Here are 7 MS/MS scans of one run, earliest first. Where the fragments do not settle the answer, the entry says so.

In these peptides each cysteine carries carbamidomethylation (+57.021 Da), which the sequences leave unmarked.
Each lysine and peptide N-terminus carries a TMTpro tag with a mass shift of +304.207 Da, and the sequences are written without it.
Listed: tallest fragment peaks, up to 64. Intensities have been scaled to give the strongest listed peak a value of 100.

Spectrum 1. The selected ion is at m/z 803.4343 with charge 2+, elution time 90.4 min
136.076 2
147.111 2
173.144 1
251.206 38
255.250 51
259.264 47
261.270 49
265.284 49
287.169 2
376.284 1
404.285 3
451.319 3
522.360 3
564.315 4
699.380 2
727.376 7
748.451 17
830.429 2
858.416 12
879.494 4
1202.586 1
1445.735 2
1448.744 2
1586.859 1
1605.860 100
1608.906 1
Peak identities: 451.32 [y_1+ +K]; 522.36 [y_2+ +A]; 748.45 [y_4+ +PE]; 879.49 [y_5+ +M]; 1202.59 [y_7+ +CY]; 404.29 [b_1+ +V]; 564.32 [b_2+ +C]; 727.38 [b_3+ +Y]; 858.42 [b_4+ +M]; 376.28 [a_1+]; 699.38 [a_3+]; 1605.86 [prec+]; 136.08 [imm. Y]
Best match: VCYMPEAK
Reliability: 0.90
Lower-ranked matches: none
Modifications: only the fixed ones
Elemental formula: C59[13C]14H118N12[15N]4O19S2
Theoretical neutral mass: 1604.8552 Da
Order not shown by the fragments: P5-E6

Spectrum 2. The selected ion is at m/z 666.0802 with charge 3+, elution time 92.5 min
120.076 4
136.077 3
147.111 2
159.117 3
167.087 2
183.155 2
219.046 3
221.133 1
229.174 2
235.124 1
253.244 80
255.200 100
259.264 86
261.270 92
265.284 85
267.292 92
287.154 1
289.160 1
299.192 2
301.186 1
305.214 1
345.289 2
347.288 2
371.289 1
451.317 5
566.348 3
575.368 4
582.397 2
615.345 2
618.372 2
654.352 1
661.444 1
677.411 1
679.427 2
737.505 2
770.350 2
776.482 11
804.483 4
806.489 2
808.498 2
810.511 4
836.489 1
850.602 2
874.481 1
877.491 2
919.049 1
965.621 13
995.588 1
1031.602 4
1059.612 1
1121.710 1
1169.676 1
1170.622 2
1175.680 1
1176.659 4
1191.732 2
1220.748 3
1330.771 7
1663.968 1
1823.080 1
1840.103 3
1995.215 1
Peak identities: 451.32 [y_1+ +K]; 566.35 [y_2+ +D]; 679.43 [y_3+ +L]; 776.48 [y_4+ +P]; 1031.60 [y_7+ +PSA]; 737.51 [b_1+ +K]; 850.60 [b_2+ +I]; 965.62 [b_3+ +D]; 575.37 [b_5++ +PS]; 1220.75 [b_6+ +A]; 305.21 [intact tag]
Best match: KIDPSAPLDK
Reliability: 0.90
Lower-ranked matches: none
Modifications: only the fixed ones
Elemental formula: C72[13C]21H157N15[15N]6O25
Theoretical neutral mass: 1995.2186 Da
Order not shown by the fragments: P4-S5

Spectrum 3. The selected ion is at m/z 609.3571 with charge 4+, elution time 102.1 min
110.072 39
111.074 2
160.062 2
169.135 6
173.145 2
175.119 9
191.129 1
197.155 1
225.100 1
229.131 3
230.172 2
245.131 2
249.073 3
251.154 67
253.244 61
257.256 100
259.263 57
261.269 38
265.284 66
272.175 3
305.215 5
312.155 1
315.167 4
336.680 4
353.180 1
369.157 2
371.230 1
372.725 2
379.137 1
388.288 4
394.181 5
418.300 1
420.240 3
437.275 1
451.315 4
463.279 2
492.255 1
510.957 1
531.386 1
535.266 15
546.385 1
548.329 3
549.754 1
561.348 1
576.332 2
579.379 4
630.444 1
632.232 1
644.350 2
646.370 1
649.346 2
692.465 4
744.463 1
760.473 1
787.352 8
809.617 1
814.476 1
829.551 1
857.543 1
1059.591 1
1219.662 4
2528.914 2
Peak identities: 451.32 [y_1+ +K]; 579.38 [y_2+ +Q]; 692.47 [y_3+ +L]; 420.24 [b_1+ +D]; 535.27 [b_2+ +D]; 787.35 [b_4+ +HD]; 394.18 [b_4++]; 549.75 [b_7++ +PVD]; 110.07 [imm. H]; 305.22 [intact tag]; 111.07 [imm. H 13C]
Best match: DDHDPVDKIVLQK
Reliability: 0.90
Lower-ranked matches: none
Modifications: only the fixed ones
Elemental formula: C90[13C]21H183N21[15N]6O32
Theoretical neutral mass: 2433.4049 Da
Order not shown by the fragments: H3-D4, P5-D7, K8-V10

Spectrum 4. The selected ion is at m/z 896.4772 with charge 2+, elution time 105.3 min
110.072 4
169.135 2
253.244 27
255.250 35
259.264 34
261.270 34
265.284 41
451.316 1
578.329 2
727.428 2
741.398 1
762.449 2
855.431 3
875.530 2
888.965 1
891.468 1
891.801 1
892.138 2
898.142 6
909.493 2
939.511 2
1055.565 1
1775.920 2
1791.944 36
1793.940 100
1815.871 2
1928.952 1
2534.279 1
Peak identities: 451.32 [y_1+ +K]; 1055.57 [y_7+]; 1791.94 [prec+]
Best match: MSVDLGSESMK
Reliability: 0.60
Lower-ranked matches: none

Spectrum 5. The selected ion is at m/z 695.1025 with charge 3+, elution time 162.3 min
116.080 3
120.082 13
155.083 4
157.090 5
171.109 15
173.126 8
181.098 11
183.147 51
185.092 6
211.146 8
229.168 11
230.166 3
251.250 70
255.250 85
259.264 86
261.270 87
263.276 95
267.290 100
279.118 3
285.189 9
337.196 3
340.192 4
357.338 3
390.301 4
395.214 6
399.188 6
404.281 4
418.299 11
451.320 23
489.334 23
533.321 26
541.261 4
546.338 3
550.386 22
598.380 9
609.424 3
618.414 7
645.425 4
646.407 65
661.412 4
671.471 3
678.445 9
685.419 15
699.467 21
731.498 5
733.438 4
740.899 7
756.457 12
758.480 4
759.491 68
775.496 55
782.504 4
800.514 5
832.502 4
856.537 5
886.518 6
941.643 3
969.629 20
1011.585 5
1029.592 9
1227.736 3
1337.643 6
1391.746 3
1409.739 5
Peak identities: 451.32 [y_1+ +K]; 550.39 [y_2+ +V]; 678.45 [y_3+ +Q]; 775.50 [y_4+ +P]; 404.28 [b_1+ +V]; 533.32 [b_2+ +E]; 646.41 [b_3+ +L]; 759.49 [b_4+ +I]; 856.54 [b_5+ +P]; 969.63 [b_6+ +L]; 661.41 [y_3-NH3+]; 618.41 [a_3+]; 731.50 [a_4+]
Best match: VELIPLPLEPQVK
Reliability: 0.99
Lower-ranked matches: none
Modifications: only the fixed ones
Elemental formula: C86[13C]14H169N17[15N]4O25
Theoretical neutral mass: 2082.2950 Da
Order not shown by the fragments: P7-E9

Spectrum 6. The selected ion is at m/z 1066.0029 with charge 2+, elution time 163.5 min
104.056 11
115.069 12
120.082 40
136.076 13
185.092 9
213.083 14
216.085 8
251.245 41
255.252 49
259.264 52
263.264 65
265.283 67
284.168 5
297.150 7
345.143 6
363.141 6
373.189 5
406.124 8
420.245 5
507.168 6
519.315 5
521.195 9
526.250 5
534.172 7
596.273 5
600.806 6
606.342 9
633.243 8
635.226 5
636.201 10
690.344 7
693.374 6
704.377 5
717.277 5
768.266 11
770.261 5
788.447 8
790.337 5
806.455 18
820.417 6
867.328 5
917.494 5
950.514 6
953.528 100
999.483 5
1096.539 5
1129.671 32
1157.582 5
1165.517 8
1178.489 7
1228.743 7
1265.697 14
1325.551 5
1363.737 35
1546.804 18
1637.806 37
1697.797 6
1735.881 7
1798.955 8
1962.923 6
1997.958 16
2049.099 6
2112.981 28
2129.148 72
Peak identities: 768.27 [y_6+]; 867.33 [y_7+ +V]; 1178.49 [y_10+ +PDV]; 1325.55 [y_11+ +F]; 420.25 [b_1+ +D]; 519.32 [b_2+ +V]; 606.34 [b_3+ +S]; 693.37 [b_4+ +S]; 806.46 [b_5+ +L]; 953.53 [b_6+ +F]; 1363.74 [b_10+]; 1637.81 [b_12+ +NC]; 1997.96 [b_15+ +MQT]; 345.14 [y_3-H2O+]; 636.20 [y_5-H2O+]; 788.45 [b_5-H2O+]; 406.12 [int. NCM]; 120.08 [imm. F]
Best match: DVSSLFPDVVNCMQTD
Reliability: 0.99
Lower-ranked matches: none
Modifications: only the fixed ones
Elemental formula: C84[13C]7H144N20[15N]2O32S2
Theoretical neutral mass: 2129.9934 Da
Order not shown by the fragments: P7-V9, N11-C12, M13-T15

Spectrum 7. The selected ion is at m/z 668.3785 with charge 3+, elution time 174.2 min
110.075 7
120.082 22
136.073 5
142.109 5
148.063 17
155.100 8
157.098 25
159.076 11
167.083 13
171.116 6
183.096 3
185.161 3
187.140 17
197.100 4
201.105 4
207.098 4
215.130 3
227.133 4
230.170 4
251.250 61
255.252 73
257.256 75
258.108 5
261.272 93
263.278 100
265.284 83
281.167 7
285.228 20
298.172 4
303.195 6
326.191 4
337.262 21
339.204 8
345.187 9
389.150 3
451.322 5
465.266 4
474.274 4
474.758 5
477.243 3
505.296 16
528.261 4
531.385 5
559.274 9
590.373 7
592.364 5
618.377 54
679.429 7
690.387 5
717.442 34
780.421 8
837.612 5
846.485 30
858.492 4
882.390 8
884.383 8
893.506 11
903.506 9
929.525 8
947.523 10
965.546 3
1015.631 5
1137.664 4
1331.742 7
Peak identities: 148.06 [y_1+ +E]; 559.27 [y_5+]; 505.30 [b_2+ +EA]; 618.38 [b_3+ +L]; 717.44 [b_4+ +V]; 846.49 [b_5+ +E]; 947.52 [b_6+ +T]; 258.11 [y_2-H2O+]; 929.53 [b_6-H2O+]; 590.37 [a_3+]
Best match: EALVETLTGILSPVQE
Reliability: 0.85
Lower-ranked matches: none
Modifications: only the fixed ones
Elemental formula: C83[13C]7H152N18[15N]2O30
Theoretical neutral mass: 2002.1159 Da
Order not shown by the fragments: E1-A2, L7-L11, S12-Q15

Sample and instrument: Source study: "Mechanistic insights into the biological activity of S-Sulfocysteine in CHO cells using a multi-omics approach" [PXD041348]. Sampled organism(s): Cricetulus griseus. Sample details: run type: fraction series; strain: CHO-K1 GS; material: cells; extract: tryptic peptides, high pH reversed-phase fraction; fraction: fraction 3. Protease for the digest: trypsin. Spectra from timsTOF Pro.